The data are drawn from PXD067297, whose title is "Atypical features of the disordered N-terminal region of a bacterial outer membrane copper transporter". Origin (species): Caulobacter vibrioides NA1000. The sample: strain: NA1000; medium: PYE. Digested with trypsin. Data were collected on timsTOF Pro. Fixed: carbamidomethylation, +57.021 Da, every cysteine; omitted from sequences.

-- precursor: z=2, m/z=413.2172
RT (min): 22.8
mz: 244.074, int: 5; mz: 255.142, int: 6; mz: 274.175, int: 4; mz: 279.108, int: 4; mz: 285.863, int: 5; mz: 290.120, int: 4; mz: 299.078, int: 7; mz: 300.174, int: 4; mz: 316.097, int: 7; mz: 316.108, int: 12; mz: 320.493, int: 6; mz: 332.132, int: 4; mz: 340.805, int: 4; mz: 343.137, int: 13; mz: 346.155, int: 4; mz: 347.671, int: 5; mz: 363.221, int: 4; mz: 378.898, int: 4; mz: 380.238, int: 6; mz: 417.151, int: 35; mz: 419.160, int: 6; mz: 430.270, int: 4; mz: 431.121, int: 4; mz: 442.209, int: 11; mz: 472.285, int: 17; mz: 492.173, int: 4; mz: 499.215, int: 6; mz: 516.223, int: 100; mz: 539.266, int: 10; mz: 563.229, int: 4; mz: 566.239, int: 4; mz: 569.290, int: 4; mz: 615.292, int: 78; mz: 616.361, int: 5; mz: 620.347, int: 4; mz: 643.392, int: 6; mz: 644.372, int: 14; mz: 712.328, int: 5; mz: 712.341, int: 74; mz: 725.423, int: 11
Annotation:
316.108: y2
417.151: y3
516.223: y4
615.292: y5
712.341: y6
347.671: y6-H2O^2
Rank 1: LPVVTCH - 0.99
Elemental formula: C36H60N10O10S; Share of listed intensity explained: 59%; Bonds covered: 5 of 6; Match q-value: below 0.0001; Protein: UPF0246 protein CCNA_03496 (CCNA_03496, B8H5B6); Position in protein: 184-190; Taxon: Caulobacter vibrioides; Precursor neutral mass: 824.420 Da; Termini: one end was not made by the enzyme